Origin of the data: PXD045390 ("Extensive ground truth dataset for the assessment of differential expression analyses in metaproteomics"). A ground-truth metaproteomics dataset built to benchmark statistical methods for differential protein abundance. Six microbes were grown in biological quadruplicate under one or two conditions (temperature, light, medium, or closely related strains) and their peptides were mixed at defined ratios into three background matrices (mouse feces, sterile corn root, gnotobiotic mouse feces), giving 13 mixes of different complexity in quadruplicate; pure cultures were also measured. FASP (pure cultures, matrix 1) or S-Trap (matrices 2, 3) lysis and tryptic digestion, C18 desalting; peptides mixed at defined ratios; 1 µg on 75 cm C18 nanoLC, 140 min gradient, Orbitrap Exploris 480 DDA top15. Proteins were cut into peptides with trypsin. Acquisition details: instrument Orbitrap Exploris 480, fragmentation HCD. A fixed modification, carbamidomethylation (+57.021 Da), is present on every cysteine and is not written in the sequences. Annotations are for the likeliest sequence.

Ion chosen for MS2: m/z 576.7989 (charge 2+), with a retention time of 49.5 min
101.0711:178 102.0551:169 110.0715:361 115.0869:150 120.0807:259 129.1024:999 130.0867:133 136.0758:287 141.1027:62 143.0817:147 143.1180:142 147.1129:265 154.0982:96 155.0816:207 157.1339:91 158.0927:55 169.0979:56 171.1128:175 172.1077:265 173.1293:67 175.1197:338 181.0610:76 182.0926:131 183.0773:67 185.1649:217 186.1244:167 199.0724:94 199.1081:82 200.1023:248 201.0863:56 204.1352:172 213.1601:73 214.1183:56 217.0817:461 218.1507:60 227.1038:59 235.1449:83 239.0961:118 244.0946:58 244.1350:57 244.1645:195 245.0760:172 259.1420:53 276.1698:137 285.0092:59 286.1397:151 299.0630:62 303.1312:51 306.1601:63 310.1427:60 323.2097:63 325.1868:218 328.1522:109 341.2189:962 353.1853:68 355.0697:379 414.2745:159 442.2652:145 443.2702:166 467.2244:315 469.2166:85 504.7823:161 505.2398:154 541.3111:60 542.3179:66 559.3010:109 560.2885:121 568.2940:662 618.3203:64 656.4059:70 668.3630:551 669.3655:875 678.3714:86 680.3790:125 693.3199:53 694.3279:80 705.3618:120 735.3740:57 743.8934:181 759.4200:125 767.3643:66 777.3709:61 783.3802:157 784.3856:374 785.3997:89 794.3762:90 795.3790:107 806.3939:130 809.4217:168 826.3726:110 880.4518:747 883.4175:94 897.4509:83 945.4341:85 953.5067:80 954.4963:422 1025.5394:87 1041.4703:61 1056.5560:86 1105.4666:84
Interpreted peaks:
* 147.1129 = y1 +K
* 244.1645 = y2 +P
* 341.2189 = y3 +P
* 442.2652 = y4 +T
* 668.3630 = y6 +PE
* 783.3802 = y7 +D
* 953.5067 = y9 +GL
* 200.1023 = b2 +QA
* 129.1024 = y1-H2O
* 130.0867 = y1-NH3
* 323.2097 = y3-H2O
* 182.0926 = b2-H2O
* 183.0773 = b2-NH3
* 353.1853 = b4-NH3
* 467.2244 = b5-H2O
* 693.3199 = b7-H2O
* 794.3762 = b8-H2O
* 101.0711 = a1
* 172.1077 = a2
* 568.2940 = precursor-NH3++
* 286.1397 = int. GLD
* 328.1522 = int. PET
* 102.0551 = Imm-E
Best match: QAGLDPETPPK
Confidence in the match: very strong, 99%
Lower-ranked matches: none
Elemental formula: C50H81N13O18; Mass error: +0.9 ppm; Bonds covered: 7 of 10; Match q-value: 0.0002; Neutral mass: 1151.583 Da; Order not fixed by the main ion series: Q1-A2, G3-L4, P6-E7